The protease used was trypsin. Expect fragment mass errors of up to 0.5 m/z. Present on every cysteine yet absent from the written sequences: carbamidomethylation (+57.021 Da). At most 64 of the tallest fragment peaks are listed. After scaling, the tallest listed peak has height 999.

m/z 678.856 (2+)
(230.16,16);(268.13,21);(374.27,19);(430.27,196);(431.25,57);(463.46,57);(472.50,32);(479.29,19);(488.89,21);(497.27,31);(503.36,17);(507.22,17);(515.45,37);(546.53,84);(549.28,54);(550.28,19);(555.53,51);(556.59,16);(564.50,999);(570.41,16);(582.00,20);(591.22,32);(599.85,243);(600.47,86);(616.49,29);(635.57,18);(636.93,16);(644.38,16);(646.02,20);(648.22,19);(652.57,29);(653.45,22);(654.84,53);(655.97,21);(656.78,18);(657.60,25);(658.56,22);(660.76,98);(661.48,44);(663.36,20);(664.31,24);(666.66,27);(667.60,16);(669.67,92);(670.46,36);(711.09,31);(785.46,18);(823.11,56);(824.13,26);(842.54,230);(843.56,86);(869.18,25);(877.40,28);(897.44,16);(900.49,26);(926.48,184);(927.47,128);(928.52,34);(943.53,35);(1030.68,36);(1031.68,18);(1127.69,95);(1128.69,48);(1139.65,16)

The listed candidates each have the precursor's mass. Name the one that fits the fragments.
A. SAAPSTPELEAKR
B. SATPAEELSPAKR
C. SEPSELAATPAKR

Answer: A
Matches (b and y ions) = 13 for A, 4 for B and 4 for C.

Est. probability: 99%
Peak labels: y10^2 = 564.50; y11^2 = 599.85; y7 = 842.54; y8-17 = 926.48; y8-17 13C = 927.47; y10 = 1127.69; parent-18^2 = 669.67; y7 13C = 843.56; y10 13C = 1128.69; b6 = 515.45; y9 = 1030.68; y8 = 943.53; y8^2 = 472.50; b6-18 = 497.27; y5 = 616.49; y9 13C = 1031.68